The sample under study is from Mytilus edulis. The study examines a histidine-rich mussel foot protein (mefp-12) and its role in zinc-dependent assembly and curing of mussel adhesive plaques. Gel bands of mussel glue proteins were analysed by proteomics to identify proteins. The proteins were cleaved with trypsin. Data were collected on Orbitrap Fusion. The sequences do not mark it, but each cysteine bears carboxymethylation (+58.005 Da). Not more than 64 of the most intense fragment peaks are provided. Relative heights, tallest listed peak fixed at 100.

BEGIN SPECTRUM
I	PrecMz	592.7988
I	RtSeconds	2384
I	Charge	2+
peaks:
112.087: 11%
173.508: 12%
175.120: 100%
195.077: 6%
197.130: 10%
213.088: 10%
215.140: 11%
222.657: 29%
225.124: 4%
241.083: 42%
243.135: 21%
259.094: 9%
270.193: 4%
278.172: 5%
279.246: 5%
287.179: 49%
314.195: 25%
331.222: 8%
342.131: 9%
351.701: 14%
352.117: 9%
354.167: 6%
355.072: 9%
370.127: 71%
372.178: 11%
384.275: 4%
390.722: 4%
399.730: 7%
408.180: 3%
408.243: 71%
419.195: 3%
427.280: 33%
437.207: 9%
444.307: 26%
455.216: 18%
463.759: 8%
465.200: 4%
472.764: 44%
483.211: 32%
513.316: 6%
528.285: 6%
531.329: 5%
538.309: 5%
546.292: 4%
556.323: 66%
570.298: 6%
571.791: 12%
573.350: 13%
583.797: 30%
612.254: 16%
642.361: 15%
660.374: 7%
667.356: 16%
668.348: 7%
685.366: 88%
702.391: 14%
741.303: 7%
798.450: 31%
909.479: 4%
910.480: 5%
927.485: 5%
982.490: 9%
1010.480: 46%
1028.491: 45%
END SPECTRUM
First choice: [Gln->pyro-Glu]-QEELEEIRR
Assignment confidence: 99%
Molecular formula: C49H81N15O19
Theoretical neutral mass: 1183.5833 Da
Precursor error: -0.2 ppm
Backbone bonds with an ion: 7 of 8
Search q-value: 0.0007
Protein match: Paramyosin (MEDL_24660, A0A8S3RM96)
Location: 309-317
Neutral mass: 1183.583 Da
Fragment ions:
112.087: imm. R-NH3
175.120: y(1)
213.088: a(2)
215.140: EL-CO internal
225.124: EL-H2O internal
241.083: b(2)
243.135: EL internal
259.094: EE internal
270.193: IR internal
278.172: y(4)-H2O++
287.179: y(4)++
314.195: y(2)-NH3
331.222: y(2)
342.131: a(3)
351.701: y(5)++
352.117: b(3)-H2O
354.167: EEL-H2O internal
370.127: b(3)
372.178: EEL internal
399.730: y(6)-NH3++
408.243: y(6)++
427.280: y(3)-NH3
444.307: y(3)
455.216: a(4)
463.759: y(7)-H2O++
465.200: b(4)-H2O
472.764: y(7)++
483.211: b(4)
528.285: y(8)-H2O++
556.323: y(4)-NH3
573.350: y(4)
583.797: precursor-H2O++
612.254: b(5)
685.366: y(5)-NH3
702.391: y(5)
741.303: b(6)
798.450: y(6)-NH3
982.490: a(8)
1010.480: b(8)